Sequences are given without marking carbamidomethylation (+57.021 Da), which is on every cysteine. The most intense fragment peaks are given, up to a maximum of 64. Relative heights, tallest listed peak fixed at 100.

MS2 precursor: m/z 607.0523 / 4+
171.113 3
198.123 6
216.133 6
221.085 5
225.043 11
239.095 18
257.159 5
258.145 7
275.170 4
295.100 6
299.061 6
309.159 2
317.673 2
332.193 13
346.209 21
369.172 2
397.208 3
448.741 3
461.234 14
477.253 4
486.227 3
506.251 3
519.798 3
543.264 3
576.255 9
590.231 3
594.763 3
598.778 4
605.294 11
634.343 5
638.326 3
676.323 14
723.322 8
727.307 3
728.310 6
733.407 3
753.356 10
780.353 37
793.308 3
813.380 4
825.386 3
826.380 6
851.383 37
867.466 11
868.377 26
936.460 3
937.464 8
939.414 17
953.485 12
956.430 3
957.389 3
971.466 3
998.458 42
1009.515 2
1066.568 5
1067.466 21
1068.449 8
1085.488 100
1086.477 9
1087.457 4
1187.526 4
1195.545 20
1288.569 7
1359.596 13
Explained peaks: y2 275.170, y3 332.193, y6 605.294, y7 676.323, y8 813.380, y10 971.466, y10 2+ 486.227, y11 1086.477, y12 1187.526, y13 1288.569, y14 1359.596, b5 634.343, b5 2+ 317.673, b6 733.407, b7 2+ 448.741, b8 953.485, b8 2+ 477.253, b9 1066.568, y2-H2O 257.159, y2-NH3 258.145, y11-H2O 1068.449, b5-NH3 2+ 309.159, b8-NH3 936.460
Top candidate: KHRPDVYGLATTN(+0.98)GTHATGDGQK (confidence 98%)
PTMs: deamidation on N13 | Formula: C102H161N33O36 | Theoretical neutral mass: 2424.1782 Da | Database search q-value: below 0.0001 | Protein: fumarate reductase (NADH) (SMACR_05782, A0A8S8ZKZ3) | Species: Sordaria macrospora | Neutral mass: 2424.180 Da

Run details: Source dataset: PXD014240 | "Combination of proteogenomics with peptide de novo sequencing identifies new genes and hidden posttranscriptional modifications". The biological source of the sample is Sordaria macrospora. Recorded for this sample: strain: R19027 (wild type); genotype: wild type; genome: PRJNA391581; material: mycelium; time: 7 days; medium: BMM liquid medium; method: trypsin digestion, pH 8. Enzymatic digestion was performed using trypsin.